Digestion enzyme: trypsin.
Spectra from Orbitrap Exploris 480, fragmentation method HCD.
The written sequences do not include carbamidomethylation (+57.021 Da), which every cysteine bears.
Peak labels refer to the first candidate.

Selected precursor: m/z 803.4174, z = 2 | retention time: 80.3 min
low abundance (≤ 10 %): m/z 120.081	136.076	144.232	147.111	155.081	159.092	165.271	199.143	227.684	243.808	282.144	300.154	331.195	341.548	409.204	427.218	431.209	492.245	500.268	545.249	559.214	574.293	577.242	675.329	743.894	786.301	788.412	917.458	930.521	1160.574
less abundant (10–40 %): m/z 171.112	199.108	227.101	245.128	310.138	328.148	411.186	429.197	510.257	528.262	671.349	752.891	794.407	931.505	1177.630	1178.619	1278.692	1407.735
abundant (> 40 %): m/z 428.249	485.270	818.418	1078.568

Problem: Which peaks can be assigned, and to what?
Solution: 147.111 y1, 331.195 y3, 428.249 y4, 485.270 y5, 671.349 y6, 818.418 y7, 931.505 y8, 1078.568 y9, 1177.630 y10, 1278.692 y11, 1407.735 y12, 752.891 y13++, 199.108 b2, 328.148 b3, 429.197 b4, 528.262 b5, 675.329 b6, 788.412 b7, 743.894 y13-H2O++, 310.138 b3-H2O, 411.186 b4-H2O, 510.257 b5-H2O, 1160.574 b10-H2O, 171.112 a2, 300.154 a3, 500.268 a5, 794.407 precursor-H2O++, 155.081 internal-GP, 227.101 internal-PE, 282.144 internal-PPS, 427.218 internal-PETV, 120.081 immonium F, 159.092 immonium W

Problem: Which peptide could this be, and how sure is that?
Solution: TPETVFIFWGPPSK
Reliability: 0.99
Not ruled out: n/a